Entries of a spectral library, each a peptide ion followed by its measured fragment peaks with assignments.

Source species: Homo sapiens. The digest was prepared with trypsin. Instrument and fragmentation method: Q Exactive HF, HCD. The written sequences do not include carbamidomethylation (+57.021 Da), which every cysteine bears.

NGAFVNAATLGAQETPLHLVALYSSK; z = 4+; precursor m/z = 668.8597
185.129;19 (internal AL)
187.144;19 (internal TL-CO)
197.129;24 (internal TL-H2O)
215.139;23 (internal TL)
226.120;20
243.109;85 (b3)
257.124;25 (internal NAA)
321.177;26 (y3)
341.144;23
361.026;60
390.178;27 (b4)
484.238;37 (y4)
509.288;22 (y9++)
597.325;19 (y5)
614.865;23
624.306;25
674.328;25 (b7)
703.864;20
728.338;27 (b8-NH3)
729.399;20 (y13++)
744.478;21
745.347;25
767.430;49 (y7)
784.925;51 (y14-NH3++)
785.423;62 (y14-NH3++ isotope)
810.405;57
829.432;28
829.960;23
857.459;73 (y16++)
857.960;100 (y16++ isotope)
858.478;19
880.514;57 (y8)
923.481;47
937.481;79
1017.569;68 (y9)
1091.575;27
1092.592;23 (y21++)
1227.719;100 (y11)
1328.773;21 (y12)
1459.819;20
Confidence: confident

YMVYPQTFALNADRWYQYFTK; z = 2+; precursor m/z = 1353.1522
193.097;6
219.112;8 (internal FA)
226.118;8 (internal PQ)
248.161;7 (y2)
254.115;7
267.116;32 (a2)
295.111;100 (b2)
309.156;9 (internal PQT-H2O)
327.168;10 (internal PQT)
328.801;9
394.179;62 (b3)
395.231;9 (y3)
732.312;13
831.385;11
849.423;23 (y6)
989.445;36
1035.481;14 (y7)
1075.026;13 (y17++)
1075.537;66
1148.591;25
1157.082;20
1191.598;26 (y8)
1205.575;19
1206.602;13
1212.627;11
1368.673;13
1595.797;12
1612.835;12
1675.812;12 (y13)
1736.773;15
1923.904;23 (y15)
1924.962;12
2148.990;44
2151.079;21
Confidence: confident

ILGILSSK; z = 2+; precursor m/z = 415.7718
69.071;3
70.066;5
72.082;24
74.061;7
84.045;1
84.081;5 (Imm-K-NH3)
86.097;100 (Imm-L/I)
87.056;1
89.071;1
91.905;1
92.017;1
103.039;5
110.072;5
120.081;24
129.102;9 (y1-H2O)
136.076;1
143.118;3 (internal LG-CO)
147.113;3 (y1)
171.113;5 (internal LG)
175.118;5
199.181;27 (a2)
216.134;1 (y2-H2O)
227.176;4 (b2)
234.145;5 (y2)
235.108;3
237.134;6
263.103;3
284.196;6 (b3)
307.686;1
321.177;9 (y3)
374.204;1
384.162;1
384.203;2
390.246;3
434.261;6 (y4)
447.742;1
503.329;1
604.366;12 (y6)
632.368;2
717.447;4 (y7)
Confidence: confident

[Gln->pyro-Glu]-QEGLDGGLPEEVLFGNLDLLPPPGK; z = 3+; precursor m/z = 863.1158
182.630;2
204.133;3 (y2)
227.102;5 (internal PE)
229.118;3 (internal LD)
230.078;2 (internal DGG)
241.081;2 (b2)
270.146;3
286.140;9 (internal GLD)
301.186;16 (y3)
343.162;5 (internal NLD)
356.145;22 (internal PEE)
365.181;9
367.197;8
383.195;17 (a4)
398.241;45 (y4)
400.184;3 (internal GNLD)
411.186;9 (b4)
455.214;14 (internal PEEV)
477.278;3
495.293;100 (y5)
526.212;4 (b5)
540.300;4
568.298;8 (internal PEEVL)
583.239;9 (b6)
608.377;3 (y6)
622.246;13 (b7-H2O)
640.255;28 (b7)
689.396;3
836.493;3 (y8)
999.537;3
1114.551;4
1267.699;5 (y12)
Confidence: confident